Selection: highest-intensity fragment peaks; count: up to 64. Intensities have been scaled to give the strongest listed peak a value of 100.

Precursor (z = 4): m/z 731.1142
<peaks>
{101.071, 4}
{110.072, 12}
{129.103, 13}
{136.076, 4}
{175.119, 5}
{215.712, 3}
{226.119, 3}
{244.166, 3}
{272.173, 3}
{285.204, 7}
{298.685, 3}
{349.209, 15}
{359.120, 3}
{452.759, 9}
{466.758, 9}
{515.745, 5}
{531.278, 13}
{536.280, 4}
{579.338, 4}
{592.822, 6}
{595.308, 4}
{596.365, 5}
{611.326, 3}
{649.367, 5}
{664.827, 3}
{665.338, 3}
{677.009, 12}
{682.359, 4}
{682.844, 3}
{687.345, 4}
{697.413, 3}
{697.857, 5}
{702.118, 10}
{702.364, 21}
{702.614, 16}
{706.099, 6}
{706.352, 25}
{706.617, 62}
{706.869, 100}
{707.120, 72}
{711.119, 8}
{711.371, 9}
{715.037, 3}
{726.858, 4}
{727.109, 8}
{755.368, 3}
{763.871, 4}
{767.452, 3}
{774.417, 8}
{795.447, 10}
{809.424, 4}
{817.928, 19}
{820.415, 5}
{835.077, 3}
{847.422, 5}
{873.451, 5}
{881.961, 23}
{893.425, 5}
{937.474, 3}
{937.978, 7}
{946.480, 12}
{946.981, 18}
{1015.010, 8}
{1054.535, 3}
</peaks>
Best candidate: RKS(ph)QEALHEQSSYILSSAETPARPR - firm, 99%
Mods: phosphorylation on S3
Elemental formula: C120H198N39O44P
Share of listed intensity explained: 75%
Backbone bonds with an ion: 13 of 24
Organism: Homo sapiens
Neutral mass: 2920.428 Da
Order not fixed by the main ion series: R1-K2, S3-L7, S12-Y13, S16-E19, P21-R23
Fragment annotation: imm(Q) (101.07), imm(H) (110.07), imm(Y) (136.08), y1 (175.12), y2 (272.17), b2 (285.20), y5++ (298.69), y6++ (349.21), b8-H3PO4++ (466.76), b8++ (515.75), b9-H3PO4++ (531.28), y10++ (536.28), y5-NH3 (579.34), y11++ (592.82), b10-H3PO4++ (595.31), y5 (596.37), b5-H3PO4 (611.33), y12++ (649.37), y18+++ (677.01), b6-H3PO4 (682.36), y6 (697.41), p-H3PO4++++ (706.62), p-H3PO4++++ isotope (706.87), p-H3PO4++++ 2nd isotope (707.12), p-NH3++++ (726.86), p-NH3++++ isotope (727.11), b13-H3PO4++ (763.87), y14++ (774.42), b7-H3PO4 (795.45), y7-NH3 (809.42), y15++ (817.93), b14-H3PO4++ (820.42), y16-NH3++ (873.45), y16++ (881.96), b7 (893.43), y17-H2O++ (937.47), y17++ (946.48), y17++ isotope (946.98), y18++ (1015.01), y10-NH3 (1054.54)

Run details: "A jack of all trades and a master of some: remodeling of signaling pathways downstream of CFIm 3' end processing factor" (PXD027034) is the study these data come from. organism=Homo sapiens. The sample: material: cultured cells (cell line). Data were collected on Q Exactive HF.